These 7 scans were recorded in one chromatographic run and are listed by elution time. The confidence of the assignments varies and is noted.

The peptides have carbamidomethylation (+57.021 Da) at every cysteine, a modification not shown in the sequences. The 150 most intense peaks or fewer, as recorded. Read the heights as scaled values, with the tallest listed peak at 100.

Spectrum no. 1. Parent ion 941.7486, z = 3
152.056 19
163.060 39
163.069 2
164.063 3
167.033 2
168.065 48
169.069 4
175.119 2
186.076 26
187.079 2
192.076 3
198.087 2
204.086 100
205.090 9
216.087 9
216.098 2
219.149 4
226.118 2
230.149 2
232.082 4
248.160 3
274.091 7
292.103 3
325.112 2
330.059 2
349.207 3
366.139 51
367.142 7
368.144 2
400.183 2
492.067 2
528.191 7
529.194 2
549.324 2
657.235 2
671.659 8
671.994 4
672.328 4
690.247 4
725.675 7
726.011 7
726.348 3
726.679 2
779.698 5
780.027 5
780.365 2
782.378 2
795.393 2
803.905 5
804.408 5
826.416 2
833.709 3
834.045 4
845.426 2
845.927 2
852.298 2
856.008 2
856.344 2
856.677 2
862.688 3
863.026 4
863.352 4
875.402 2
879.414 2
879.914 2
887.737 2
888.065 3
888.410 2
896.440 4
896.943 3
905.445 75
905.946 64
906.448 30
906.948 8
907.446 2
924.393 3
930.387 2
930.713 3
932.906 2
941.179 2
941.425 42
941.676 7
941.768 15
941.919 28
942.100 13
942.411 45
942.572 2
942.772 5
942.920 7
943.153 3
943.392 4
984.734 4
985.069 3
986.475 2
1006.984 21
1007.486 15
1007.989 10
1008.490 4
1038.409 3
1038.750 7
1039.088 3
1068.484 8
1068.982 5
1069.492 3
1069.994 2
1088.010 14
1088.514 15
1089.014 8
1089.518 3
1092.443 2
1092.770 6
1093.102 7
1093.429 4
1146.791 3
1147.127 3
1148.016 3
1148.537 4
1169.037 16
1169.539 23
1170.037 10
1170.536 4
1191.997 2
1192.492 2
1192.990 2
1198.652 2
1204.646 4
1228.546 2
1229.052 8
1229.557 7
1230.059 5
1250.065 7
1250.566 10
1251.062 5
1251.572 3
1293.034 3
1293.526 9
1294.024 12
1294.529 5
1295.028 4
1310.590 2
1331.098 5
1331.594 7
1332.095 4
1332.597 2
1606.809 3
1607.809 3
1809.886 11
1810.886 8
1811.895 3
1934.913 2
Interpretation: FVEGSHNSTVSLTTK with an N-glycan of about 1216 Da, composition not settled (good, 90%)
Peaks accounted for: 168.065 is oxonium HexNAc-2H2O; 169.069 is oxonium HexNAc-2H2O M+1; 186.076 is oxonium HexNAc-H2O; 187.079 is oxonium HexNAc-H2O M+1; 204.086 is oxonium HexNAc; 205.090 is oxonium HexNAc M+1; 219.149 is a2+; 230.149 is y2-H2O+; 248.160 is y2+; 349.207 is y3+; 366.139 is oxonium HexHexNAc; 367.142 is oxonium HexHexNAc M+1; 368.144 is oxonium HexHexNAc M+2; 528.191 is oxonium Hex2HexNAc; 529.194 is oxonium Hex2HexNAc M+1; 549.324 is y5+; 671.659 is Y2+++; 671.994 is Y2+++ M+1; 672.328 is Y2+++ M+2; 725.675 is Y3+++; 726.011 is Y3+++ M+1; 726.348 is Y3+++ M+2; 726.679 is Y3+++ M+3; 779.698 is Y4+++; 780.027 is Y4+++ M+1; 780.365 is Y4+++ M+2; 803.905 is Y0++; 804.408 is Y0++ M+1; 833.709 is Y5+++; 834.045 is Y5+++ M+1; 905.445 is Y1++; 905.946 is Y1++ M+1; 906.448 is Y1++ M+2; 906.948 is Y1++ M+3; 1006.984 is Y2++; 1007.486 is Y2++ M+1; 1007.989 is Y2++ M+2; 1008.490 is Y2++ M+3; 1088.010 is Y3++; 1088.514 is Y3++ M+1; 1089.014 is Y3++ M+2; 1089.518 is Y3++ M+3; 1169.037 is Y4++; 1169.539 is Y4++ M+1; 1170.037 is Y4++ M+2; 1170.536 is Y4++ M+3; 1250.065 is Y5++; 1250.566 is Y5++ M+1; 1251.062 is Y5++ M+2; 1251.572 is Y5++ M+3; 1606.809 is Y0+; 1607.809 is Y0+ M+1; 1809.886 is Y1+; 1810.886 is Y1+ M+1; 1811.895 is Y1+ M+2

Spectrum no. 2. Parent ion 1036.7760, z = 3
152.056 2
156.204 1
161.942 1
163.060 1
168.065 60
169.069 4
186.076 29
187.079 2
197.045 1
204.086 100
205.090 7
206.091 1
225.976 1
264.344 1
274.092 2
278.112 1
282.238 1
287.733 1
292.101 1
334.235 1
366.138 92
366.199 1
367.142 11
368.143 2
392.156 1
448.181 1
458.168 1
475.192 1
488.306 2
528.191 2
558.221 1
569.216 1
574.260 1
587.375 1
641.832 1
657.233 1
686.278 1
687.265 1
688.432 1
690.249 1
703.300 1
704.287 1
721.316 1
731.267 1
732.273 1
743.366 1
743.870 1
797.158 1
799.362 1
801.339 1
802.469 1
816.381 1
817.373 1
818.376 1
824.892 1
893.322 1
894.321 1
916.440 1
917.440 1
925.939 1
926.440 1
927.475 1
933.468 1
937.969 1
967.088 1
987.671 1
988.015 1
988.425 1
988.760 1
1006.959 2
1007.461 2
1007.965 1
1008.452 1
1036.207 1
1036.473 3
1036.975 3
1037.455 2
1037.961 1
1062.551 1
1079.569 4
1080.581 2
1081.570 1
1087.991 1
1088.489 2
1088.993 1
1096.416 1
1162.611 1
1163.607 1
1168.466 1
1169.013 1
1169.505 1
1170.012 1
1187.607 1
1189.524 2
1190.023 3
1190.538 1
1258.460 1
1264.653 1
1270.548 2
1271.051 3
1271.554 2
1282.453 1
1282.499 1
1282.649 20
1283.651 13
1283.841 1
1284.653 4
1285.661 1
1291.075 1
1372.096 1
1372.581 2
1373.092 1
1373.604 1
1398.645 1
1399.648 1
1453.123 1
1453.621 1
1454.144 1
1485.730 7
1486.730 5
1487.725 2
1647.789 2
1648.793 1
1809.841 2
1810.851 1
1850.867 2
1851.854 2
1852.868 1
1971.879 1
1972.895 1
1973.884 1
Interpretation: unknown

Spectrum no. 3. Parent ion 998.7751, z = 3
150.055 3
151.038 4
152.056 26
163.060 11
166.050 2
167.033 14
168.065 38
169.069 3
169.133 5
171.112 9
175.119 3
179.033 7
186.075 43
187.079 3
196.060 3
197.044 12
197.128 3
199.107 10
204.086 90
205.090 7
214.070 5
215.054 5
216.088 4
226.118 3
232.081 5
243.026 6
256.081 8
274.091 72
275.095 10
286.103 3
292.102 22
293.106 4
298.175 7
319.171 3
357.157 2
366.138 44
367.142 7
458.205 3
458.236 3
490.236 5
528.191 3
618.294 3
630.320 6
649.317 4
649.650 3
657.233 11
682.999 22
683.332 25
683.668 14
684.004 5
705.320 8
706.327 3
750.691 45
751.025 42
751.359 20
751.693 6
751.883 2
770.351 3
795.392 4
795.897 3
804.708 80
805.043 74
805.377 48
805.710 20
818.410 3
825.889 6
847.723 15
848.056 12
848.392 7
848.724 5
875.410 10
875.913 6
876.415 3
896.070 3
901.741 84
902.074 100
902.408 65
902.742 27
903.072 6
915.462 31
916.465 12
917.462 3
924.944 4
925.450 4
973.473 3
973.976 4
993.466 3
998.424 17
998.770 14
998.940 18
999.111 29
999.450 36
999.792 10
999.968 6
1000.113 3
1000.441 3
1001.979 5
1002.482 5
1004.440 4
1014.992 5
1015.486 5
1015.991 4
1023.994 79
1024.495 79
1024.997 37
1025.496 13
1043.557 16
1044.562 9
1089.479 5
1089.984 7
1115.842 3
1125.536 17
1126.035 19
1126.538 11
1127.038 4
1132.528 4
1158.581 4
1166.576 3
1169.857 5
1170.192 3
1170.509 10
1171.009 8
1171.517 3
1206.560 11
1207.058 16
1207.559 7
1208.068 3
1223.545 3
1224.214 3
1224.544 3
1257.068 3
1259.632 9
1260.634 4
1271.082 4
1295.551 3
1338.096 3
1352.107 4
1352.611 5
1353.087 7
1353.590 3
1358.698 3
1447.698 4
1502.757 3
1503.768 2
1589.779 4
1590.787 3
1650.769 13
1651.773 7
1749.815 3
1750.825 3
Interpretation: TPVCSGSVTDKPLSQGNSGR, carrying O-linked sugar of composition HexNAc1Hex1NeuAc2 (+947.323 Da) at an undetermined site (good, 90%)
Peaks accounted for: 168.065 is oxonium HexNAc-2H2O; 169.069 is oxonium HexNAc-2H2O M+1; 169.133 is internal-PV-CO; 171.112 is a2+; 175.119 is y1+; 186.075 is oxonium HexNAc-H2O; 187.079 is oxonium HexNAc-H2O M+1; 197.128 is internal-PV; 199.107 is b2+; 204.086 is oxonium HexNAc; 205.090 is oxonium HexNAc M+1; 274.091 is oxonium NeuAc-H2O; 275.095 is oxonium NeuAc-H2O M+1; 292.102 is oxonium NeuAc; 293.106 is oxonium NeuAc M+1; 298.175 is b3+; 319.171 is y3+; 357.157 is internal-PVC; 366.138 is oxonium HexHexNAc; 367.142 is oxonium HexHexNAc M+1; 458.205 is b4+; 458.236 is y9++; 490.236 is y5+; 618.294 is y6+; 630.320 is y12++; 649.317 is y19+++; 649.650 is y19+++ M+1; 657.233 is oxonium HexHexNAcNeuAc; 682.999 is Y0+++; 683.332 is Y0+++ M+1; 683.668 is Y0+++ M+2; 684.004 is Y0+++ M+3; 705.320 is y7+; 706.327 is y7+ M+1; 750.691 is Y1+++; 751.025 is Y1+++ M+1; 751.359 is Y1+++ M+2; 751.693 is Y1+++ M+3; 751.883 is y15++; 770.351 is b8-H2O+; 795.392 is y16++; 795.897 is y16++ M+1; 818.410 is y8+; 875.410 is y17++; 875.913 is y17++ M+1; 876.415 is y17++ M+2; 915.462 is y9+; 916.465 is y9+ M+1; 917.462 is y9+ M+2; 924.944 is y18++; 925.450 is y18++ M+1; 973.473 is y19++; 973.976 is y19++ M+1; 998.770 is parent+++; 999.111 is parent+++ M+1; 999.450 is parent+++ M+2; 999.792 is parent+++ M+3; 1004.440 is b10+; 1023.994 is Y0++; 1024.495 is Y0++ M+1; 1024.997 is Y0++ M+2; 1025.496 is Y0++ M+3; 1043.557 is y10+; 1044.562 is y10+ M+1; 1125.536 is Y1++; 1126.035 is Y1++ M+1; 1126.538 is Y1++ M+2; 1127.038 is Y1++ M+3; 1132.528 is b11+; 1158.581 is y11+; 1259.632 is y12+; 1260.634 is y12+ M+1; 1358.698 is y13+; 1502.757 is y15+; 1503.768 is y15+ M+1; 1589.779 is y16+; 1590.787 is y16+ M+1; 1749.815 is y17+; 1750.825 is y17+ M+1

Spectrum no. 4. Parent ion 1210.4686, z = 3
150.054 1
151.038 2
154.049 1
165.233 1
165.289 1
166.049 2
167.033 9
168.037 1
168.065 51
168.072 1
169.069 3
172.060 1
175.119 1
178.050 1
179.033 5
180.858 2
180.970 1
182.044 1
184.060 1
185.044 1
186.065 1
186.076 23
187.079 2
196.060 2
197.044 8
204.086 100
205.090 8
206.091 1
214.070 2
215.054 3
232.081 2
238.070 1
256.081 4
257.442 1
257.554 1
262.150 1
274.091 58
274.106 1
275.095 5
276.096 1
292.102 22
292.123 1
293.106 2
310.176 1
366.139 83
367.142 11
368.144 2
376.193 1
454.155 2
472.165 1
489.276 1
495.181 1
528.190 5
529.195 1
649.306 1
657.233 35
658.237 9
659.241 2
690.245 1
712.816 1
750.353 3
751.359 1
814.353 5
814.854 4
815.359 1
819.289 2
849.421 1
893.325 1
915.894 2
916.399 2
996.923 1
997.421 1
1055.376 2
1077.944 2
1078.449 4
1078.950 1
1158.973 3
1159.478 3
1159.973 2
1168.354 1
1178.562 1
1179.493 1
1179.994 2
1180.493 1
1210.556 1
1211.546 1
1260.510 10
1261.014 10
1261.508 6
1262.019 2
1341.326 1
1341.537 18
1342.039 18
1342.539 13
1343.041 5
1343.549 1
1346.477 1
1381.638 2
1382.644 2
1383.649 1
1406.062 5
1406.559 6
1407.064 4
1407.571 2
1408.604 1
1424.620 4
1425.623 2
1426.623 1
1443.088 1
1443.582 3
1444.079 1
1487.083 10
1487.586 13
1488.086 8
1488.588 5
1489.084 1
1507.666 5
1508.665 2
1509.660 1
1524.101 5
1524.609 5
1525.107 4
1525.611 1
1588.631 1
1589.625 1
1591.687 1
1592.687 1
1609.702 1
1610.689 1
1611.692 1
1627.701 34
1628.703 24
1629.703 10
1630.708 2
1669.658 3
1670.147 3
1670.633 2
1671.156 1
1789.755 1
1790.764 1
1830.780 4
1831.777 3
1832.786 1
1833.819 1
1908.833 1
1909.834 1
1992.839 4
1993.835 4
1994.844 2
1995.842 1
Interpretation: unidentified

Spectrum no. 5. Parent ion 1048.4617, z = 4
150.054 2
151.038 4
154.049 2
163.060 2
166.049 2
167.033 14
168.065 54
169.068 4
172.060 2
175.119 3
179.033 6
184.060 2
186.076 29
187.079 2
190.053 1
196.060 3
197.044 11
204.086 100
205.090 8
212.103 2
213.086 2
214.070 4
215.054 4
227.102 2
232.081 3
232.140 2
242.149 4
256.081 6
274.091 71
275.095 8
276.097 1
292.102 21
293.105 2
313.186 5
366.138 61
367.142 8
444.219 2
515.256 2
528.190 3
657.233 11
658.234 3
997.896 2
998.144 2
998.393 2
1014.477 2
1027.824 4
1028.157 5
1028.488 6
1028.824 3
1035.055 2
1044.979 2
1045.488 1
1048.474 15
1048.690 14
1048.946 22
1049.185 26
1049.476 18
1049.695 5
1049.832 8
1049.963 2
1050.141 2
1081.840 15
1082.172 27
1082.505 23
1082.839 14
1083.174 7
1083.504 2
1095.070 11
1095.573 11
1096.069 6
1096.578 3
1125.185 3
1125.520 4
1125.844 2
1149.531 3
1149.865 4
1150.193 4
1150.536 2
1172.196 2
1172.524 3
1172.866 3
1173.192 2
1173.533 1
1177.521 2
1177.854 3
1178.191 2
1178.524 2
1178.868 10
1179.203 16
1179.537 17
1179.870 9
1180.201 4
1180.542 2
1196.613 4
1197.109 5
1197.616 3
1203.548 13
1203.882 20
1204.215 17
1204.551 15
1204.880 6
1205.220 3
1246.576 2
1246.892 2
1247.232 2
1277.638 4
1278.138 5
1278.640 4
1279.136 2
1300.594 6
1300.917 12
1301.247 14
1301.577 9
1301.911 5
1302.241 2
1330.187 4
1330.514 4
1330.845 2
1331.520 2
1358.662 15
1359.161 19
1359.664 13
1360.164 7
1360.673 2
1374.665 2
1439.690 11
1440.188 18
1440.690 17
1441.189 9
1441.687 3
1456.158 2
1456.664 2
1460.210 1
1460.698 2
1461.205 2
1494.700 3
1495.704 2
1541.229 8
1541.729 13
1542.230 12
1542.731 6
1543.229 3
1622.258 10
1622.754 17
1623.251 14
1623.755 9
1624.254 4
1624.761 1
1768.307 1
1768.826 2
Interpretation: LQAILGVPWKDKN(HexNAc4Hex5NeuAc2)CTSR (good, 90%)
Precursor mass error: -1.5 ppm
Intensity explained: 46%
Peaks accounted for: 168.065 is oxonium HexNAc-2H2O; 169.068 is oxonium HexNAc-2H2O M+1; 175.119 is y1+; 186.076 is oxonium HexNAc-H2O; 187.079 is oxonium HexNAc-H2O M+1; 204.086 is oxonium HexNAc; 205.090 is oxonium HexNAc M+1; 242.149 is b2+; 274.091 is oxonium NeuAc-H2O; 275.095 is oxonium NeuAc-H2O M+1; 276.097 is oxonium NeuAc-H2O M+2; 292.102 is oxonium NeuAc; 293.105 is oxonium NeuAc M+1; 313.186 is b3+; 366.138 is oxonium HexHexNAc; 367.142 is oxonium HexHexNAc M+1; 528.190 is oxonium Hex2HexNAc; 657.233 is oxonium HexHexNAcNeuAc; 658.234 is oxonium HexHexNAcNeuAc M+1; 1095.070 is Y1++; 1095.573 is Y1++ M+1; 1096.069 is Y1++ M+2; 1096.578 is Y1++ M+3; 1177.521 is y9-NH3+; 1178.524 is y9-NH3+ M+1; 1196.613 is Y2++; 1197.109 is Y2++ M+1; 1197.616 is Y2++ M+2; 1277.638 is Y3++; 1278.138 is Y3++ M+1; 1278.640 is Y3++ M+2; 1279.136 is Y3++ M+3; 1358.662 is Y4++; 1359.161 is Y4++ M+1; 1359.664 is Y4++ M+2; 1360.164 is Y4++ M+3; 1439.690 is Y5++; 1440.188 is Y5++ M+1; 1440.690 is Y5++ M+2; 1441.189 is Y5++ M+3

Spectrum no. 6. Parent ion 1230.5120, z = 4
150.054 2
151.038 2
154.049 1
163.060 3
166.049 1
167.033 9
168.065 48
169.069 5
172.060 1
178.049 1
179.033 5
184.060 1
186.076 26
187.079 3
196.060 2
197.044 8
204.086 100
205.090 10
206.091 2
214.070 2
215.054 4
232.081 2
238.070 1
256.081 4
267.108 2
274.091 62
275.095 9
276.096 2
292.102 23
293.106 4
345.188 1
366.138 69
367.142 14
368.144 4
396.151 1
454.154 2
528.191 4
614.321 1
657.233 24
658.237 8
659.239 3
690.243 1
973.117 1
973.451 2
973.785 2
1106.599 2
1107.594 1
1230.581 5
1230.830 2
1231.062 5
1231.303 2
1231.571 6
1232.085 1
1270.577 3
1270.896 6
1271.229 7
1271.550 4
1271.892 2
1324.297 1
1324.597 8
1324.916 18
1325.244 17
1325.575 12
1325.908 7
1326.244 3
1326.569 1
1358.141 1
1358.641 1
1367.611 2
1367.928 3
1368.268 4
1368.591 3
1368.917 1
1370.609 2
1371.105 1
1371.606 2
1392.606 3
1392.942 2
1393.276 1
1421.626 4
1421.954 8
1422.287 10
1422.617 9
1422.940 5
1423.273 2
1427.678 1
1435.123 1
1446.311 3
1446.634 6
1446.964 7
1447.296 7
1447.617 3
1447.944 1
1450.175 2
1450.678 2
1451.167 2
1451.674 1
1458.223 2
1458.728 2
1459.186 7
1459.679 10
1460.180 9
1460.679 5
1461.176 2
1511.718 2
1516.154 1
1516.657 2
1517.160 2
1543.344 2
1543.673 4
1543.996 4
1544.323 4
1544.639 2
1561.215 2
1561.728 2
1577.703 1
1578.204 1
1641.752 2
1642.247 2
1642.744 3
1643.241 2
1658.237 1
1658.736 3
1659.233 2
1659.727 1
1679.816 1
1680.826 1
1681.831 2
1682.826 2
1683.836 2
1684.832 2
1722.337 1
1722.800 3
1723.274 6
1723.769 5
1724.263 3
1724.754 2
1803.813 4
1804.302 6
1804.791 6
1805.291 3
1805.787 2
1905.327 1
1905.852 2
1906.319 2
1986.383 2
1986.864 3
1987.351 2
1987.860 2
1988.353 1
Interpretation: no reliable match

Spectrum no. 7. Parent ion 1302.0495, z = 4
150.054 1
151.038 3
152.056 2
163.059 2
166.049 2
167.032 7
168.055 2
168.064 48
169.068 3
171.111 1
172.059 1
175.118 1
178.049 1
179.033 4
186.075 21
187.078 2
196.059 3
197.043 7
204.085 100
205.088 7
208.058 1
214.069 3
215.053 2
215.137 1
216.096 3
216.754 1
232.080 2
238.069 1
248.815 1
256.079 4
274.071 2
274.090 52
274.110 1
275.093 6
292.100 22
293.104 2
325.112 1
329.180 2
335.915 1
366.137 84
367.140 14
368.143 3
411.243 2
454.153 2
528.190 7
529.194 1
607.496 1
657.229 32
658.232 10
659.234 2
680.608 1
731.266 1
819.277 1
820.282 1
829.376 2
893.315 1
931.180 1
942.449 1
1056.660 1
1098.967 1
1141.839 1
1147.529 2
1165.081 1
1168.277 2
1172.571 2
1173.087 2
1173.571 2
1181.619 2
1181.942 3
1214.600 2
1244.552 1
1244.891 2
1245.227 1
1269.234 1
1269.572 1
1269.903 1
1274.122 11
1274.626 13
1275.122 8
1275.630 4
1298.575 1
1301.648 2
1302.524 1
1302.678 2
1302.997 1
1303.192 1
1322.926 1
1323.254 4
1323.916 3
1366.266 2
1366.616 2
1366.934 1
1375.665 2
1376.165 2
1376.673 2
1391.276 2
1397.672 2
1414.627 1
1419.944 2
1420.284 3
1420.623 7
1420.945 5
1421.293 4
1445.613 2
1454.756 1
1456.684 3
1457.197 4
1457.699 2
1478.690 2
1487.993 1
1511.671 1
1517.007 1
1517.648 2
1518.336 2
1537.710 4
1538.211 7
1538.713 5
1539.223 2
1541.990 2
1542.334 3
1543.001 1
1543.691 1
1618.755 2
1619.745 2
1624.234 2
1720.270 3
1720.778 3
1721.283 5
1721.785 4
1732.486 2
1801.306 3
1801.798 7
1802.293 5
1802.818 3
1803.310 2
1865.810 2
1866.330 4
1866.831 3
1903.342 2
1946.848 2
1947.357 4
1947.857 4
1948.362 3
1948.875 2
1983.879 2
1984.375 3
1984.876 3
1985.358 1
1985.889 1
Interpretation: SQILEGLGFN(HexNAc5Hex6NeuAc3)LTELSESDVHR (good, 90%)
Precursor mass error: -0.3 ppm
Intensity explained: 67%
Peaks accounted for: 168.064 is oxonium HexNAc-2H2O; 169.068 is oxonium HexNAc-2H2O M+1; 171.111 is internal-GL; 175.118 is y1+; 186.075 is oxonium HexNAc-H2O; 187.078 is oxonium HexNAc-H2O M+1; 204.085 is oxonium HexNAc; 205.088 is oxonium HexNAc M+1; 215.137 is internal-LT; 216.096 is b2+; 274.090 is oxonium NeuAc-H2O; 275.093 is oxonium NeuAc-H2O M+1; 292.100 is oxonium NeuAc; 293.104 is oxonium NeuAc M+1; 329.180 is b3+; 366.137 is oxonium HexHexNAc; 367.140 is oxonium HexHexNAc M+1; 368.143 is oxonium HexHexNAc M+2; 411.243 is y3+; 528.190 is oxonium Hex2HexNAc; 529.194 is oxonium Hex2HexNAc M+1; 657.229 is oxonium HexHexNAcNeuAc; 658.232 is oxonium HexHexNAcNeuAc M+1; 659.234 is oxonium HexHexNAcNeuAc M+2; 829.376 is y7+; 942.449 is y8+; 1274.122 is Y1++; 1274.626 is Y1++ M+1; 1275.122 is Y1++ M+2; 1275.630 is Y1++ M+3; 1375.665 is Y2++; 1376.165 is Y2++ M+1; 1376.673 is Y2++ M+2; 1456.684 is Y3++; 1457.197 is Y3++ M+1; 1457.699 is Y3++ M+2; 1537.710 is Y4++; 1538.211 is Y4++ M+1; 1538.713 is Y4++ M+2; 1539.223 is Y4++ M+3; 1618.755 is Y5++

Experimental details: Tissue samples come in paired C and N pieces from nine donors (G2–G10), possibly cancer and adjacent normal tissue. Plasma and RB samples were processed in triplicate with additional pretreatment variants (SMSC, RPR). Protease: trypsin. Peptides were fragmented with HCD.